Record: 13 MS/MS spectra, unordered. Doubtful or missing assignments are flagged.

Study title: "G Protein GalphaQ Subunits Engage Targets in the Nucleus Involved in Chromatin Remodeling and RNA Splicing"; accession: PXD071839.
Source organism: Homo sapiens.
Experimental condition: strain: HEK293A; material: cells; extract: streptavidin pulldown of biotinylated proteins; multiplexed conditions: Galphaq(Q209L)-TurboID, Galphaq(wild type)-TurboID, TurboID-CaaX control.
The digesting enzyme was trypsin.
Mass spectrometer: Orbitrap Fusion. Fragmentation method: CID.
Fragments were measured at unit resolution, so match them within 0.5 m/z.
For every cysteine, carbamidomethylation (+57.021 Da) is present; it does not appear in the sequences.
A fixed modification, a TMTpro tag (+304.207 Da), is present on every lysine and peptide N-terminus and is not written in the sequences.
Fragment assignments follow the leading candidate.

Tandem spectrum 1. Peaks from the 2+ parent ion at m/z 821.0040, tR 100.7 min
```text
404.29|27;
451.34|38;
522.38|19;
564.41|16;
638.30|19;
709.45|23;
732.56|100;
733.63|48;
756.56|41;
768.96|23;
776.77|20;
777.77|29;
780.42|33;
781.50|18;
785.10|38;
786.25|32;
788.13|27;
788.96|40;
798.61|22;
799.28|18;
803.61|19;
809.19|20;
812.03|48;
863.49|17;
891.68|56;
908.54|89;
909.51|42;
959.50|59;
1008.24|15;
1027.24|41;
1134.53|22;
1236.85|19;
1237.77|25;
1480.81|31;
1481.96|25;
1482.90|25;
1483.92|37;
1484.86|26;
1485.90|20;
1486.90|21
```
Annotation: {"b1": 404.29, "y1": 451.34, "y2": 564.41, "b3": 638.30, "b4": 709.45, "y4": 732.56, "y4 M+1": 733.63, "b5": 780.42, "b5 M+1": 781.50, "b6": 908.54, "b6 M+1": 909.51, "y9": 1236.85}
Peptide: VAYAAQPALK via the M+1 peak, highly likely; or VAYAAQ[+0.9840]PALK, less likely
Deamidation and a 13C precursor both add about 1 Da.
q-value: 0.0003; Observed mass: 1639.993 Da (M+1 peak)

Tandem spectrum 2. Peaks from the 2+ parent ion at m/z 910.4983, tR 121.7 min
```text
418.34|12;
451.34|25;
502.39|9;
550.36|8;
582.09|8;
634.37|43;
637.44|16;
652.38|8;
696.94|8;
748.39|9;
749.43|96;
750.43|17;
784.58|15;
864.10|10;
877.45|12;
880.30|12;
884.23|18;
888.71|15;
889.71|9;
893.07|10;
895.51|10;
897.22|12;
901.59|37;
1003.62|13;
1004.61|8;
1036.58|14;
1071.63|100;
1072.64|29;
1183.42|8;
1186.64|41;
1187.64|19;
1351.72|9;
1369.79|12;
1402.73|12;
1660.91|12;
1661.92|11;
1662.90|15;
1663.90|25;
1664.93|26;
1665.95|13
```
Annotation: {"b1": 418.34, "y1": 451.34, "b2-NH3": 502.39, "y2": 550.36, "b3": 634.37, "y3": 637.44, "b4": 749.43, "b4 M+1": 750.43, "y4": 784.58, "y5-H2O": 895.51, "p-H2O²⁺": 901.59, "b7": 1036.58, "y7": 1071.63, "y7 M+1": 1072.64, "y8": 1186.64, "y8 M+1": 1187.64, "b10-H2O": 1351.72, "b10": 1369.79, "y10": 1402.73}
Peptide: LTDN[+0.9840]GTEFSVK, almost certain
Precursor mass error: -2.2 ppm; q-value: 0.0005; Observed mass: 1818.982 Da

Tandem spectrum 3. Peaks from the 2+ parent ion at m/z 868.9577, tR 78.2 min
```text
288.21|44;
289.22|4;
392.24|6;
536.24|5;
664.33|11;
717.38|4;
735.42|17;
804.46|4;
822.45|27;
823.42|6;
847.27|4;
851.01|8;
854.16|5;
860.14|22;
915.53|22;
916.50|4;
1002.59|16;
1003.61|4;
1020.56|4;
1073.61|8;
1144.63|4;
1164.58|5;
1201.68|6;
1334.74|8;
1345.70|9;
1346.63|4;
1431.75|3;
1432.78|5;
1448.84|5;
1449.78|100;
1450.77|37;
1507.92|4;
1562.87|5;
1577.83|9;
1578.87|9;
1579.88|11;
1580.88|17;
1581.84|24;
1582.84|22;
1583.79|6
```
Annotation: {"y2": 288.21, "b1": 392.24, "b3": 536.24, "b5": 664.33, "b6": 735.42, "b7-H2O": 804.46, "b7": 822.45, "b7 M+1": 823.42, "p-H2O²⁺": 860.14, "y9": 915.53, "y9 M+1": 916.50, "y10": 1002.59, "y10 M+1": 1003.61, "b9": 1020.56, "y11": 1073.61, "y12": 1144.63, "b11": 1164.58, "y13": 1201.68, "b13": 1334.74, "y15": 1345.70, "y15 M+1": 1346.63, "b14-H2O": 1431.75, "b14-NH3": 1432.78, "b14": 1449.78, "b14 M+1": 1450.77, "b15": 1562.87}
Peptide: SGSGAASPTGSAVDIR, almost certain
Precursor mass error: -1.0 ppm; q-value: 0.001; Observed mass: 1735.901 Da

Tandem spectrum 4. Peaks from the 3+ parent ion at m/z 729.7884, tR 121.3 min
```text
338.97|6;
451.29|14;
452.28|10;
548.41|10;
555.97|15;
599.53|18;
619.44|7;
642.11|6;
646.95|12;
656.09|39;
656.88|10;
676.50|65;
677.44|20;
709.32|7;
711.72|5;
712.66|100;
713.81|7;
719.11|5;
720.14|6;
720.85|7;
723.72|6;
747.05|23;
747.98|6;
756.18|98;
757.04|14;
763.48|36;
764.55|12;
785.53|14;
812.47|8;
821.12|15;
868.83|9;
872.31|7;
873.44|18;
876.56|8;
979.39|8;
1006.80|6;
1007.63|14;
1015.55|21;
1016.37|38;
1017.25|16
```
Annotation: {"y3²⁺": 338.97, "y1": 451.29, "b4²⁺": 555.97, "b5²⁺": 599.53, "b6-H2O²⁺": 646.95, "b6²⁺": 656.09, "y3": 676.50, "y3 M+1": 677.44, "b7²⁺": 712.66, "p-H2O³⁺": 723.72, "b8-H2O²⁺": 747.05, "b8²⁺": 756.18, "y4": 763.48, "y4 M+1": 764.55, "b10²⁺": 868.83, "y5": 876.56}
Peptide: KEMISLLSPQK via the M+1 peak, almost certain
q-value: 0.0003; Observed mass: 2186.343 Da (M+1 peak)

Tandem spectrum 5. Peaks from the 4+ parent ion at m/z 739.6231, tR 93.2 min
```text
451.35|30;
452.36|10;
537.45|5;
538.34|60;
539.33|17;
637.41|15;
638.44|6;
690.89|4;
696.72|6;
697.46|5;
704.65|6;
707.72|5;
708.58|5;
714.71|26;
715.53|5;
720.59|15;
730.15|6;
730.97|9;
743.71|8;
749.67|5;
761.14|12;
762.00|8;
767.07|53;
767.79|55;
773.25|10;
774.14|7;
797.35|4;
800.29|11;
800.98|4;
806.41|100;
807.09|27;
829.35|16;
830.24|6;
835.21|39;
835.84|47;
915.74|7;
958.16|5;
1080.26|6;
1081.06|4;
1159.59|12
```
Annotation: {"y1": 451.35, "y1 M+1": 452.36, "y2": 538.34, "y2 M+1": 539.33, "y3 or b4": 637.41, "y12²⁺": 767.79, "y20³⁺": 797.35, "y19²⁺ or b20²⁺": 1159.59}
Peptide: SSSADFGTFN[+0.9840]TSQSHQTASAVSK via the M+1 peak, about even; or SSSADFGTFNTSQSHQTASAVSK via the M+2 peak, about even
Deamidation and a 13C precursor both add about 1 Da.
Observed mass: 2954.463 Da (M+1 peak)

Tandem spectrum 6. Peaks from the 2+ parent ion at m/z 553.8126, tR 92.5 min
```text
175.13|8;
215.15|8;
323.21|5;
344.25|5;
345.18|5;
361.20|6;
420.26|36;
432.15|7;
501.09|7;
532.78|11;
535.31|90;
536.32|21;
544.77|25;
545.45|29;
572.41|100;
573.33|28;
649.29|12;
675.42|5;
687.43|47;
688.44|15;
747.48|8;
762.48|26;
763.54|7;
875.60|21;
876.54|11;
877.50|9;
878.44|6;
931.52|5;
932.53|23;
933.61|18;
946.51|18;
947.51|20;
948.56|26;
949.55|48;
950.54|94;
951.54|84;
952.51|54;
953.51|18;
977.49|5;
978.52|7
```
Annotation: {"y1": 175.13, "y2-NH3": 215.15, "y6²⁺": 344.25, "y3": 345.18, "b1": 420.26, "b2": 535.31, "b2 M+1": 536.32, "p-H2O²⁺": 544.77, "y5": 572.41, "y5 M+1": 573.33, "b3": 649.29, "y6": 687.43, "y6 M+1": 688.44, "b4": 762.48, "b4 M+1": 763.54, "b5": 875.60, "b5 M+1": 876.54, "b6": 932.53}
Peptide: DN[+0.9840]NLLGR, almost certain
Precursor mass error: +4.9 ppm; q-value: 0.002; Observed mass: 1105.611 Da

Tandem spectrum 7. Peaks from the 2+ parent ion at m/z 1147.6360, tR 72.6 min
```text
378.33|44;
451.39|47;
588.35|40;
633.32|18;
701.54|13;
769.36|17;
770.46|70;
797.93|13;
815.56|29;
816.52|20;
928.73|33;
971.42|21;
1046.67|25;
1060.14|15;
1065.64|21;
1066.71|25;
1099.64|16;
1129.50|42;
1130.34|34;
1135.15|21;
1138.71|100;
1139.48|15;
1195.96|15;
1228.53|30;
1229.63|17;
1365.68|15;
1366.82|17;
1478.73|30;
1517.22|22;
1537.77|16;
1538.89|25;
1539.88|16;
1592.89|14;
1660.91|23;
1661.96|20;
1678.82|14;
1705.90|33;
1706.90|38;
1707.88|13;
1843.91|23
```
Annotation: {"a1": 378.33, "y1": 451.39, "y2": 588.35, "b3": 633.32, "y3": 701.54, "y4": 815.56, "y5": 928.73, "b7": 971.42, "y6": 1065.64, "b8": 1099.64, "b9": 1228.53, "b9 M+1": 1229.63, "b10": 1365.68, "b11": 1478.73, "b12": 1592.89, "y12": 1660.91, "y12 M+1": 1661.96, "b13": 1705.90, "b13 M+1": 1706.90}
Peptide: TVQGSGHQEHINIHK via the M+1 peak, almost certain
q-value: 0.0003; Observed mass: 2293.257 Da (M+1 peak)

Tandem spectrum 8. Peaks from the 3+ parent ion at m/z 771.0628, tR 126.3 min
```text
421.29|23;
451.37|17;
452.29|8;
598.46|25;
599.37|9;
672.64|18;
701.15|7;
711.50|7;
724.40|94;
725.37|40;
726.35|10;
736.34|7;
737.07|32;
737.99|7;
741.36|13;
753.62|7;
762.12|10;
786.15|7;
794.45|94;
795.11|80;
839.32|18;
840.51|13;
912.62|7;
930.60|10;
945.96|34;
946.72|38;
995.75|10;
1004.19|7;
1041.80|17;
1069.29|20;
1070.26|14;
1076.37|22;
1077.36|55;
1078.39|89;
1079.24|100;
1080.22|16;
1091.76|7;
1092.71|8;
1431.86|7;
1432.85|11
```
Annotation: {"y3": 421.29, "b6²⁺": 672.64, "y9²⁺": 701.15, "y6": 724.40, "y6 M+1": 725.37, "y10²⁺": 736.34, "b7²⁺": 737.07, "b3": 741.36, "b8²⁺": 794.45, "y7": 839.32, "y13²⁺": 930.60, "b11²⁺": 945.96, "b12²⁺": 995.75, "b13²⁺": 1069.29}
Peptide: FCEVAKEN[+0.9840]GMDVFR, almost certain
Precursor mass error: +1.4 ppm; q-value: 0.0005; Observed mass: 2310.167 Da

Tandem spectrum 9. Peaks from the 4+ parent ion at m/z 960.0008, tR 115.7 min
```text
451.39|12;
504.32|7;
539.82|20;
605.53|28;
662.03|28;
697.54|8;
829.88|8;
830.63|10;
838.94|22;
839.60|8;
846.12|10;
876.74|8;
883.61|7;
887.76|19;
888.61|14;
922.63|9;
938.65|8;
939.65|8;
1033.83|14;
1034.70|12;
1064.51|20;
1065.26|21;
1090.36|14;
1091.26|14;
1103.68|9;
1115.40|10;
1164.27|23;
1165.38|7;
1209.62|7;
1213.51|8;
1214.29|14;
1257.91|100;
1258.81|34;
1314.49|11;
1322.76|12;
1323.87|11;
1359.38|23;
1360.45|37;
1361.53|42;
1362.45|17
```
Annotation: {"y1": 451.39, "b10²⁺": 605.53, "b11²⁺": 662.03, "y18³⁺": 838.94, "b15-H2O²⁺": 846.12, "y19³⁺": 876.74, "y14²⁺": 1064.51, "y15²⁺": 1115.40, "b10": 1209.62, "y18²⁺": 1257.91, "y19²⁺": 1314.49, "b11": 1322.76, "b11 M+1": 1323.87}
Peptide: DSGSDTASAIIPSTTPSVDSDDESVVKDK via the M+1 peak, highly likely
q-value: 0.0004; Observed mass: 3835.974 Da (M+1 peak)

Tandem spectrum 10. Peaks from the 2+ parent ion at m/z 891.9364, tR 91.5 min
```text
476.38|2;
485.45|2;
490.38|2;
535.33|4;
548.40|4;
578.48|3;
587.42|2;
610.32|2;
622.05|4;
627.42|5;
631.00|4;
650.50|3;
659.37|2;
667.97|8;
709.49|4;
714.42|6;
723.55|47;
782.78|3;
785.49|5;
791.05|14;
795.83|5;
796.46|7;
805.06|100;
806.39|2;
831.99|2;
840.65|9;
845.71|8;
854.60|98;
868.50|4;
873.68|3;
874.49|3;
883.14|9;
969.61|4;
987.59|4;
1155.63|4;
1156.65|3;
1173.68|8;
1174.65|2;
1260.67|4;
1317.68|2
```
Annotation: {"b2": 490.38, "b3": 627.42, "b4": 714.42, "b11²⁺": 723.55, "b5": 785.49, "y7": 796.46, "b12²⁺": 805.06, "b13²⁺": 854.60, "b6-H2O": 868.50, "p-H2O²⁺": 883.14, "b7-H2O": 969.61, "b7": 987.59, "b8-H2O": 1155.63, "b8": 1173.68, "b8 M+1": 1174.65, "b9": 1260.67, "b10": 1317.68}
Peptide: NAHSATTWSGQYVG, almost certain
Precursor mass error: -4.2 ppm; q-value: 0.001; Observed mass: 1781.858 Da

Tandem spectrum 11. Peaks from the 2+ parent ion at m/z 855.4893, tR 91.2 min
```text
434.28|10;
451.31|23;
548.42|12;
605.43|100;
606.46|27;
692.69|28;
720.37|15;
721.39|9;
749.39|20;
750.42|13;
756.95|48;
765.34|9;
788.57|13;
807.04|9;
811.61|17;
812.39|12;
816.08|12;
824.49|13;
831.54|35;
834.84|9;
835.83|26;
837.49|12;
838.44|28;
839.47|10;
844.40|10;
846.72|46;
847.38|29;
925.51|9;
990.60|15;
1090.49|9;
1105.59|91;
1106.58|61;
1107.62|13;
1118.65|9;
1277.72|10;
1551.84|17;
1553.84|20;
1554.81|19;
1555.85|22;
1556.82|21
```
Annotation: {"b1": 434.28, "y1": 451.31, "y2": 548.42, "y3": 605.43, "y3 M+1": 606.46, "y4": 720.37, "b4": 749.39, "b5-H2O": 844.40, "p-H2O²⁺": 846.72, "b6": 990.60, "y7": 1090.49, "b7": 1105.59, "b7 M+1": 1106.58}
Peptide: ESVELQN[+0.9840]GPK, almost certain
Precursor mass error: +8.6 ppm; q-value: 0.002; Observed mass: 1708.964 Da

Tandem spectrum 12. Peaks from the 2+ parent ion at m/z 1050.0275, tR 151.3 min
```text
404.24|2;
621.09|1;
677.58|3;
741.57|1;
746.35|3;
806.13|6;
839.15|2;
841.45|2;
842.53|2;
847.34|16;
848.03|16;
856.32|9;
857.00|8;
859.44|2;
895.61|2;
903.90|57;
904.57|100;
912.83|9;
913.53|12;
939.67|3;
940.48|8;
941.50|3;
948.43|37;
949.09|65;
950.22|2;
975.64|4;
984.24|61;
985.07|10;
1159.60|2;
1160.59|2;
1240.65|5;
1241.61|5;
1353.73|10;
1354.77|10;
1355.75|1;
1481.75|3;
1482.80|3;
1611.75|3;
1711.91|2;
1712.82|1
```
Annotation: {"b1": 404.24, "y7": 746.35, "y8": 859.44, "b5": 940.48, "b5 M+1": 941.50, "y10": 1159.60, "y10 M+1": 1160.59, "b8": 1353.73, "b8 M+1": 1354.77, "b9": 1481.75, "b9 M+1": 1482.80, "b11": 1711.91, "b11 M+1": 1712.82}
Peptide: VCNYVNWIQQ[+0.9840]TIAAN, about even; or VCNYVNWIQ[+0.9840]QTIAAN, less likely
These differ only in where the modification sits.
Observed mass: 2098.040 Da

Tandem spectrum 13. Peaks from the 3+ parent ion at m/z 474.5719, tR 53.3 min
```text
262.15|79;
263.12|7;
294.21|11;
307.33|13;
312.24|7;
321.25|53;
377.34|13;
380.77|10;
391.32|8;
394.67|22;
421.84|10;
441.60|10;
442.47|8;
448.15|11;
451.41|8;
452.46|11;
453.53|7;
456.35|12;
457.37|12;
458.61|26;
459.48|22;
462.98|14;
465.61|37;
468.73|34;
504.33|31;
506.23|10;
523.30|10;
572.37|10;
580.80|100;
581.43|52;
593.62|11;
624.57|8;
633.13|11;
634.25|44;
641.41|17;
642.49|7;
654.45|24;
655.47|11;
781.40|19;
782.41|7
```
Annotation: {"y2": 262.15, "b3²⁺": 321.25, "y3": 377.34, "y6²⁺": 391.32, "b4²⁺": 394.67, "p-H2O³⁺": 468.73, "b2": 504.33, "y4": 506.23, "b6²⁺": 523.30, "b7²⁺": 580.80, "b8²⁺": 624.57, "y5": 634.25, "b3": 641.41, "b3 M+1": 642.49, "y6": 781.40, "y6 M+1": 782.41}
Peptide: AQHFQEN[+0.9840]SR, almost certain
Precursor mass error: -5.7 ppm; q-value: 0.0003; Observed mass: 1420.694 Da